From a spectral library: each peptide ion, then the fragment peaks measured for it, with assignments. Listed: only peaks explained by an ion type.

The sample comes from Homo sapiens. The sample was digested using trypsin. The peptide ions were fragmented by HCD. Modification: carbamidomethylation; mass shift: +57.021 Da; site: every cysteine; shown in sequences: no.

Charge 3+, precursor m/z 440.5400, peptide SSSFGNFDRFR
112.087 84 (Imm-R-NH3),
120.081 999 (Imm-F),
147.076 526 (a(2)),
157.061 135 (b(2)-H2O),
158.092 83 (y(1)-NH3),
172.073 73 (internal-GN),
175.072 194 (b(2)),
175.119 406 (y(1)),
207.113 509 (internal-SF-CO),
235.107 78 (internal-SF),
239.648 373 (y(3)^2),
244.092 62 (b(3)-H2O),
322.187 138 (y(2)),
370.696 41 (y(5)^2),
419.199 64 (y(6)-NH3^2),
427.715 56 (y(6)^2),
447.717 43 (y(7)-NH3^2),
456.227 403 (y(7)^2),
461.264 109 (y(3)-NH3),
478.289 91 (y(3)),
529.762 220 (y(8)^2),
564.768 41 (y(9)-NH3^2),
573.278 319 (y(9)^2),
576.288 128 (y(4)-NH3),
616.793 77 (y(10)^2),
723.361 109 (y(5)-NH3),
837.396 60 (y(6)-NH3),
894.422 229 (y(7)-NH3)
Certainty: fairly high, 90%

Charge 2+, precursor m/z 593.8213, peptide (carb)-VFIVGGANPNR
86.097 999 (Imm-L/I),
87.056 30 (Imm-N),
115.087 251 (a(1)),
120.081 909 (Imm-F),
129.103 410 (internal-VG-CO),
143.082 328 (b(1)),
157.098 35 (internal-VG),
158.093 34 (y(1)-NH3),
175.119 237 (y(1)),
212.103 26 (internal-NP),
214.118 29 (internal-VGG),
233.165 85 (internal-FI-CO),
261.160 35 (internal-FI),
290.150 786 (b(2)),
327.205 24 (internal-IVGG),
369.189 132 (y(3)-NH3),
386.214 115 (y(3)),
403.235 151 (b(3)),
500.258 27 (y(4)),
628.313 102 (y(6)),
685.337 544 (y(7)),
784.408 410 (y(8)),
897.488 26 (y(9))
Certainty: high, 99%

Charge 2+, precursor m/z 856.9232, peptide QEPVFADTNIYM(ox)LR
120.081 465 (Imm-F),
136.076 95 (Imm-Y),
175.120 409 (y(1)),
230.115 457 (a(2)),
240.099 999 (b(2)-H2O),
241.081 323 (b(2)-NH3),
258.110 289 (b(2)),
288.204 210 (y(2)),
334.141 68 (internal-FAD),
337.153 177 (b(3)-H2O),
338.136 755 (b(3)-NH3),
344.198 416 (internal-PVF),
355.161 79 (b(3)),
371.241 169 (y(3)-CH4SO),
435.242 93 (y(3)),
436.222 252 (b(4)-H2O),
437.205 699 (b(4)-NH3),
530.265 282 (internal-PVFAD),
534.307 635 (y(4)-CH4SO),
584.278 97 (b(5)-NH3),
598.302 484 (y(4)),
647.395 82 (y(5)-CH4SO),
711.391 214 (y(5)),
761.431 367 (y(6)-CH4SO),
825.427 269 (y(6)),
862.482 920 (y(7)-CH4SO),
926.475 498 (y(7)),
977.510 601 (y(8)-CH4SO),
1024.489 75 (y(8)-NH3),
1041.514 584 (y(8)),
1112.547 500 (y(9)),
1259.616 492 (y(10)),
1260.618 499 (y(10) M+1),
1391.745 428 (y(12)-CH4SO),
1455.741 222 (y(12))
Certainty: high, 99%

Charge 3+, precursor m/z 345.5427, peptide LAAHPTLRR
110.071 634 (Imm-H),
112.087 58 (Imm-R-NH3),
157.108 60 (y(1)-H2O),
157.133 399 (a(2)),
158.091 45 (y(1)-NH3),
175.118 675 (y(1)),
181.108 164 (internal-AH-CO),
185.127 212 (b(2)),
209.102 645 (internal-AH),
235.118 110 (internal-HP),
260.491 130 (y(6)^3),
280.139 281 (internal-AAH),
284.171 51 (y(7)^3),
307.849 67 (y(8)^3),
312.700 84 (y(5)-H2O^2),
313.192 90 (y(5)-NH3^2),
321.704 999 (y(5)^2),
381.228 90 (y(6)-H2O^2),
381.722 100 (y(6)-NH3^2),
390.233 270 (y(6)^2),
417.243 75 (y(7)-NH3^2),
425.752 505 (y(7)^2),
427.273 36 (y(3)-NH3),
452.263 50 (y(8)-H2O^2),
452.761 77 (y(8)-NH3^2),
461.271 980 (y(8)^2),
468.290 285 (internal-PTLR),
527.338 32 (y(4)-H2O),
545.352 60 (y(4)),
624.391 134 (y(5)-H2O),
625.375 454 (y(5)-NH3),
642.401 680 (y(5))
Certainty: high, 99%

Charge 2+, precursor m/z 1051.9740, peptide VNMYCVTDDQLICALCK
147.113 70 (y(1)),
186.124 63 (a(2)),
197.092 101 (b(2)-NH3),
214.119 999 (b(2)),
246.090 84 (internal-NM),
307.143 377 (y(2)),
324.101 125 (internal-YC),
345.160 552 (b(3)),
409.155 123 (internal-NMY),
420.228 211 (y(3)),
423.170 58 (internal-YCV),
455.141 123 (internal-MYC),
480.227 79 (a(4)),
491.266 213 (y(4)),
505.190 57 (internal-CALC),
508.220 64 (b(4)),
569.182 56 (internal-NMYC),
651.298 708 (y(5)),
764.380 314 (y(6)),
767.316 57 (b(6)),
877.465 166 (y(7)),
988.493 64 (y(8)-NH3),
1005.526 126 (y(8)),
1120.547 193 (y(9)),
1235.576 241 (y(10)),
1336.623 661 (y(11)),
1435.690 288 (y(12)),
1578.703 55 (y(13)-NH3),
1595.724 324 (y(13)),
1758.789 99 (y(14))
Certainty: high, 99%